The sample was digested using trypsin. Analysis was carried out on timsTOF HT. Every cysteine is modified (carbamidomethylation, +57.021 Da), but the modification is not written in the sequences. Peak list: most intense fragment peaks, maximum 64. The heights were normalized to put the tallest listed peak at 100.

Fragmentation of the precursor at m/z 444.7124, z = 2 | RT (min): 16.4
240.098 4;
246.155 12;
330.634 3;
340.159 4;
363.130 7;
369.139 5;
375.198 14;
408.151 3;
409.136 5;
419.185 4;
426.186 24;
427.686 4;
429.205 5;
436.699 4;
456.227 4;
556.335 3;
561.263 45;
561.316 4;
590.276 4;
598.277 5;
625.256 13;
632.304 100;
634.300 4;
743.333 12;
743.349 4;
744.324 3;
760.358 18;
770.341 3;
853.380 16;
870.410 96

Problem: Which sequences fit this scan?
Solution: QQADAEAR
Confidence: 99%

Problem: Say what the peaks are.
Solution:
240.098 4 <b2-17>;
246.155 12 <y2>;
330.634 3 <n/a>;
340.159 4 <n/a>;
363.130 7 <n/a>;
369.139 5 <n/a>;
375.198 14 <y3>;
408.151 3 <n/a>;
409.136 5 <n/a>;
419.185 4 <n/a>;
426.186 24 <n/a>;
427.686 4 <n/a>;
429.205 5 <y4-17>;
436.699 4 <n/a>;
456.227 4 <n/a>;
556.335 3 <n/a>;
561.263 45 <y5>;
561.316 4 <n/a>;
590.276 4 <n/a>;
598.277 5 <n/a>;
625.256 13 <b6-18>;
632.304 100 <y6>;
634.300 4 <n/a>;
743.333 12 <y7-17>;
743.349 4 <n/a>;
744.324 3 <n/a>;
760.358 18 <y7>;
770.341 3 <n/a>;
853.380 16 <n/a>;
870.410 96 <n/a>

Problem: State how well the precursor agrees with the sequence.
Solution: The m/z should be 444.7121 in theory, so the error is +0.6 ppm.

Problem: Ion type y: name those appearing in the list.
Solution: y2, y3, y5, y6 and y7.

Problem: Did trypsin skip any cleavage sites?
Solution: Missed cleavages: none.

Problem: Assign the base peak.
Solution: The ion at m/z 632.304 is y6, corresponding to the last 6 residues (ADAEAR), charge 1+.